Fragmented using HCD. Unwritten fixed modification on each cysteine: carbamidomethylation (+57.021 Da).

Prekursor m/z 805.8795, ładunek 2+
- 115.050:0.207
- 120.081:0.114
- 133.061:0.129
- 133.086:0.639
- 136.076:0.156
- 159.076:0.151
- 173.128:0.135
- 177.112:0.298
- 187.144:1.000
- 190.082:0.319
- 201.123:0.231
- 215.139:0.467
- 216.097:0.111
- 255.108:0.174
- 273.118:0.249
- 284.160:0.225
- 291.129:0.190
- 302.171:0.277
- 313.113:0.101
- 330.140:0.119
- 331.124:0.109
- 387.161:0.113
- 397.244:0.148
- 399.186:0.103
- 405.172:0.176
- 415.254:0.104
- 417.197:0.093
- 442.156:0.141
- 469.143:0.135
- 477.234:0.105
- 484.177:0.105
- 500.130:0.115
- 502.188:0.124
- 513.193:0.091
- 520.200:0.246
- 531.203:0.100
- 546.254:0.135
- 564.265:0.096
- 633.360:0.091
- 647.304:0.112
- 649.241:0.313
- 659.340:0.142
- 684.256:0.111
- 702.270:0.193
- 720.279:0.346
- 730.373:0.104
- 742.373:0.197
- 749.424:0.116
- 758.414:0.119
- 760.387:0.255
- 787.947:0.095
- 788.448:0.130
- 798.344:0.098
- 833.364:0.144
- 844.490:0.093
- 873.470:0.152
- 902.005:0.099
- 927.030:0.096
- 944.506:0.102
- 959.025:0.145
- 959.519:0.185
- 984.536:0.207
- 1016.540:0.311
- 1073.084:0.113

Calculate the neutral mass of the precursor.
In daltons, 1609.744, from (m/z − 1.00728) × 2.

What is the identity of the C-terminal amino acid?
G, that is, glycine.

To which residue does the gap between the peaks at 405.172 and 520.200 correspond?
The step is 115.028; aspartate (D) has residue mass 115.027 and matches it.

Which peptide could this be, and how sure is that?
TISLTDFLAEDGGTGGG
P(correct): 99%

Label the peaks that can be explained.
115.05,y_2-H2O
120.08,F immonium
133.06,y_2
159.08,int. GT
173.13,int. IS-CO
187.14,a_2
190.08,y_3
201.12,int. IS
215.14,b_2
216.10,int. GGT
273.12,y_4-H2O
284.16,b_3-H2O
291.13,y_4
302.17,b_3
330.14,y_5-H2O
331.12,int. DGGT
387.16,y_6-H2O
397.24,b_4-H2O
405.17,y_6
415.25,b_4
417.20,int. SLTD
477.23,int. LTDF
502.19,y_7-H2O
520.20,y_7
649.24,y_8
702.27,y_9-H2O
720.28,y_9
760.39,b_7-H2O
833.36,y_10
873.47,b_8-H2O
944.51,b_9-H2O